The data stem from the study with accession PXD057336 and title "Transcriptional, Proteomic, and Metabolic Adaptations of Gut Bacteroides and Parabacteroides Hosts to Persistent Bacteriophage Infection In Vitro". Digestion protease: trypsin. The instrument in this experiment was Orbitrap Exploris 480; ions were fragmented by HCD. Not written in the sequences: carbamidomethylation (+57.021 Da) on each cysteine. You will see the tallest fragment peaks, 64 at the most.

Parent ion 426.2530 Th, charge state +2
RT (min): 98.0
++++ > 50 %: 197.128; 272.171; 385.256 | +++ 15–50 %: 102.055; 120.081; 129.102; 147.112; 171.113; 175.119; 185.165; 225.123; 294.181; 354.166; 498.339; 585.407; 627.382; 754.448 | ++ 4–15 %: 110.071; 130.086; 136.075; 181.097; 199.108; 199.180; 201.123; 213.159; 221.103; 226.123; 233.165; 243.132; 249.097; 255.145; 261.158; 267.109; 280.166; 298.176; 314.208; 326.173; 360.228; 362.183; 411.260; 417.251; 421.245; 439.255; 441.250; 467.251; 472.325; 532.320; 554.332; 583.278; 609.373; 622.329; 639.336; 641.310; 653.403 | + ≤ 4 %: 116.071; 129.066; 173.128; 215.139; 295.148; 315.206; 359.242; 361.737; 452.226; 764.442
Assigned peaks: 175.119 y1 | 272.171 y2 | 385.256 y3 | 498.339 y4 | 627.382 y5 | 225.123 b2 | 354.166 b3 | 467.251 b4 | 255.145 y2-17 | 609.373 y5-18 | 197.128 a2 | 326.173 a3 | 439.255 a4 | 417.251 precursor-18^2 | 215.139 internal LE-28 | 243.132 internal LE | 102.055 Imm-E
Matches:
- [Gln->pyro-Glu]-QLELLPR - secure, 98%
Modified residues: cyclisation to pyroglutamate on the N-terminus
Molecular formula: C39H66N10O11
Monoisotopic mass: 850.4913 Da
Precursor mass error: +0.2 ppm
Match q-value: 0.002
Protein match: Histidinol dehydrogenase (hisD, A0A6N2SYV5)
Stretches of unproven order: Q1-L2